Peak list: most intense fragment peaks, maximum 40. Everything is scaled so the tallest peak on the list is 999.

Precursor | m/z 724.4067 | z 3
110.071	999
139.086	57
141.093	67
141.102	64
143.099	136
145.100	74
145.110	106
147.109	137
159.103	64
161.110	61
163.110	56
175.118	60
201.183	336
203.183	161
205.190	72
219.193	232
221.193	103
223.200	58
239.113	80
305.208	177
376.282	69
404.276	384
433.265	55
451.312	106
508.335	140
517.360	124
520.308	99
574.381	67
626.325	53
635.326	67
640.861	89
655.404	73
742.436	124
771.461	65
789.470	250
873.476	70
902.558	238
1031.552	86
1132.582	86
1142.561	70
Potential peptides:
- (+304.21)-VIGASGIHTGTMSFGK(+304.21) (confidence 99%)
Cleavages seen: 12 of 15 | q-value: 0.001 | Precursor neutral mass: 2170.198 Da
What each peak is: 451.31 = y1; 508.34 = y2; 655.40 = y3; 742.44 = y4; 873.48 = y5; 1031.55 = y7; 1132.58 = y8; 635.33 = y9^2+; 404.28 = b1; 517.36 = b2; 574.38 = b3; 789.47 = b6; 902.56 = b7; 520.31 = b8^2+; 626.33 = y9-H2O^2+; 771.46 = b6-H2O; 640.86 = b11-H2O^2+; 376.28 = a1; 239.11 = int(HT); 110.07 = Imm-H; 305.21 = cleaved tag

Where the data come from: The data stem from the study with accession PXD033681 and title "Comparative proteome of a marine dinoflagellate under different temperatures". The sample was sourced from Prorocentrum donghaiense. The study asks how temperature changes the proteome of the marine dinoflagellate Prorocentrum donghaiense. Cultures were acclimated semi-continuously at 19, 22, 25 and 28 °C, and two biological replicates per temperature were combined in one iTRAQ 8-plex set that was fractionated before LC-MS/MS. Sample conditions: material: cells; medium: K medium in filtered seawater (30 psu); itraq mix: 19, 22, 25 and 28 °C, two biological replicates each. Protease: trypsin. Acquired on Q Exactive with HCD.